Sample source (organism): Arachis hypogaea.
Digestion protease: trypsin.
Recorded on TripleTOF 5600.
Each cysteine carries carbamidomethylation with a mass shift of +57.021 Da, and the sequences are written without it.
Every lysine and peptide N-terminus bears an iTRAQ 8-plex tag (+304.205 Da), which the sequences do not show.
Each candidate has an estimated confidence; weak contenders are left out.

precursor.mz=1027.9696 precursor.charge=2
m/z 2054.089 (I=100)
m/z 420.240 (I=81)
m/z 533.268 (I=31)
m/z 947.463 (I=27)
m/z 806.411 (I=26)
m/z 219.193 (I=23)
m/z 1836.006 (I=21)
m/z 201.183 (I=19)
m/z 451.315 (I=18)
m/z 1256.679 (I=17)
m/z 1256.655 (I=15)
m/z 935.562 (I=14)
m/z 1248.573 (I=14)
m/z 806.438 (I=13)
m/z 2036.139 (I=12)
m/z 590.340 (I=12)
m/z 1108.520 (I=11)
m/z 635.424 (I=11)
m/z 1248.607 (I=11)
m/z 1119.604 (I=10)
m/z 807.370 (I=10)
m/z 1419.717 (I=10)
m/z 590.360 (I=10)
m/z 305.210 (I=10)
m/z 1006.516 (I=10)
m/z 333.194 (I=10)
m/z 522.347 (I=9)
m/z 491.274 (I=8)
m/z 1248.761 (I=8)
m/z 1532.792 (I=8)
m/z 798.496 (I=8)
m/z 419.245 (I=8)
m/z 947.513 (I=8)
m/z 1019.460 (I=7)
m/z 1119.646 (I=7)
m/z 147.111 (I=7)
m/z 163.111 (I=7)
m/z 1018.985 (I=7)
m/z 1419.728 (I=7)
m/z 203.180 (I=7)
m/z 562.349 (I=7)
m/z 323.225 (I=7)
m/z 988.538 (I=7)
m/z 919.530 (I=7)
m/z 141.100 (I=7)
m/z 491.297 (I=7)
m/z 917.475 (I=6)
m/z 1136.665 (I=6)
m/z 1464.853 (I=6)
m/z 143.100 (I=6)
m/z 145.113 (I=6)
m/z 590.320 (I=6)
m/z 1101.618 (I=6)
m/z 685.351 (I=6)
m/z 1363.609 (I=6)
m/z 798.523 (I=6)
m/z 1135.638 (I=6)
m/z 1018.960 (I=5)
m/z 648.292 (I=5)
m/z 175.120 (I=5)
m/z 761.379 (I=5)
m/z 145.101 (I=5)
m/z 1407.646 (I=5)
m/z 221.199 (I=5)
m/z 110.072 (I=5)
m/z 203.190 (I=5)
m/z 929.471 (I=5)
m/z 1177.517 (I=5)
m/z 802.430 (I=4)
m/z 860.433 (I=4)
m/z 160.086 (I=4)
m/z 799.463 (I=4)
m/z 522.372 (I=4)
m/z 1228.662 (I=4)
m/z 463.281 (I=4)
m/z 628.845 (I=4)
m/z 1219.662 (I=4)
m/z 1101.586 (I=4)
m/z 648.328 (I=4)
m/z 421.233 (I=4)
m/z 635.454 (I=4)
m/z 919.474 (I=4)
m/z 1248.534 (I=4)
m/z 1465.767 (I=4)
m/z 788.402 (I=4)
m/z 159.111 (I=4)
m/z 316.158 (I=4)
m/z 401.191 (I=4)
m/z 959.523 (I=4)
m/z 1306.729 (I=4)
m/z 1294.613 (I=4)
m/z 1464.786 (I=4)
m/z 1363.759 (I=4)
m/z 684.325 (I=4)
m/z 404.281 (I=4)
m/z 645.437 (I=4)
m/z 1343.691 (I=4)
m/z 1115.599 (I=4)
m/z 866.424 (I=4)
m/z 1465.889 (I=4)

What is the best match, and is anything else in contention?
N[Deamidated]GNTDWDSVIDAEASR (very high, 98%)

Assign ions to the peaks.
y1+ (175.120); intact tag (305.210); y3-NH3+ (316.158); y3+ (333.194); b1+ (420.240); y5+ (533.268); y6+ (648.292); y7+ (761.379); b5+ (807.370); y8+ (860.433); y9-H2O+ (929.471); y9+ (947.463); precursor-H2O++ (1018.985); precursor-NH3++ (1019.460); b8-H2O+ (1177.517); y11+ (1248.573); y12+ (1363.609); b10+ (1407.646)